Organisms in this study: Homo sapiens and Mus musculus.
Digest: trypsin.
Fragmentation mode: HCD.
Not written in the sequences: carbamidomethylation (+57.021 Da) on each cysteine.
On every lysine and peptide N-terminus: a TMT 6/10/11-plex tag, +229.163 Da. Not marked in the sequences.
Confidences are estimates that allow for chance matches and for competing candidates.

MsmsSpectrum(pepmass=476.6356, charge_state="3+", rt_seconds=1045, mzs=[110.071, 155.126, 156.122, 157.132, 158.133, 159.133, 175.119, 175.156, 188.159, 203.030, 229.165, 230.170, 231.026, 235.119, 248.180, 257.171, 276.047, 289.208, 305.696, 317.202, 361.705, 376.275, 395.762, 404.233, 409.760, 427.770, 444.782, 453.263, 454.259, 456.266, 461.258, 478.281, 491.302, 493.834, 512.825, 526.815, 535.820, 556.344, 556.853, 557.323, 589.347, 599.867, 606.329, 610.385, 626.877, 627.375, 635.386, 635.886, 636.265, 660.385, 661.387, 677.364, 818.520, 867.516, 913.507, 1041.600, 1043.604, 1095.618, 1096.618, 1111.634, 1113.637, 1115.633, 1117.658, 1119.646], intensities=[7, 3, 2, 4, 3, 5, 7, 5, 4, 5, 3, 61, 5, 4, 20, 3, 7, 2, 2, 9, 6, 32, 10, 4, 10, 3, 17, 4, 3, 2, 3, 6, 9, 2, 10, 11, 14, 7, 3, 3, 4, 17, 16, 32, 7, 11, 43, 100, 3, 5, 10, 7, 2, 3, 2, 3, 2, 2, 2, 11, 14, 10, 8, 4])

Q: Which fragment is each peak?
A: 110.071 [imm(H)], 230.170 [cleaved tag], 257.171 [y2^2], 289.208 [a1], 305.696 [y3^2], 317.202 [b1], 376.275 [y1], 404.233 [b2], 409.760 [b4^2], 461.258 [b3], 526.815 [b6^2], 610.385 [y3]

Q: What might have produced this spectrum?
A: SSGKPHK, probability 99%

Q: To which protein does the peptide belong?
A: Tyrosine-protein kinase BAZ1B (Baz1b, Q9Z277, Mus musculus), residues 464 to 470.